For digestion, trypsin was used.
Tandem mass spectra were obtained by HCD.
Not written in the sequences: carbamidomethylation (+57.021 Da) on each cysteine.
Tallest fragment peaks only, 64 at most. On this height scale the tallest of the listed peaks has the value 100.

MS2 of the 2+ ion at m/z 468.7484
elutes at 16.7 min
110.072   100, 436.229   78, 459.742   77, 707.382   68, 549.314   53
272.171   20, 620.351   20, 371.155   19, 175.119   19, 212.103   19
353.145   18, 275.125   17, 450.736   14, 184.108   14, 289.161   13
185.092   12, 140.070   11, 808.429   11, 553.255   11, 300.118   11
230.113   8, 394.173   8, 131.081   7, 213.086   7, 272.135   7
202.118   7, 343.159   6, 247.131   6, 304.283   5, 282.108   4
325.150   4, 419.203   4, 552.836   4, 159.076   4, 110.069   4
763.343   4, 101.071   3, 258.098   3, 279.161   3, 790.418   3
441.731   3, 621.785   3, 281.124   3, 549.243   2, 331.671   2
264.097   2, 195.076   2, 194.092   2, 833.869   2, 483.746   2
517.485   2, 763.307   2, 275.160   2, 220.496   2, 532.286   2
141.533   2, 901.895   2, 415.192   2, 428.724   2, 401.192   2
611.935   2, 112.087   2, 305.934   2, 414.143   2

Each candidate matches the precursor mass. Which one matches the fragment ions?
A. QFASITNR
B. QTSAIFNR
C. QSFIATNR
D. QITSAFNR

Choice B, QTSAIFNR.

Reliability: almost certain
Peak identities: 101.071: a1, 112.087: imm R-NH3, 131.081: int(SA-CO), 159.076: int(SA), 175.119: y1, 202.118: a2, 212.103: b2-H2O, 213.086: b2-NH3, 230.113: b2, 272.135: y2-NH3, 275.160: y4++, 289.161: y2, 300.118: b3-NH3, 371.155: b4-NH3, 419.203: y3-NH3, 436.229: y3, 459.742: prec-H2O++, 532.286: y4-NH3, 549.314: y4, 620.351: y5, 707.382: y6, 790.418: y7-H2O, 808.429: y7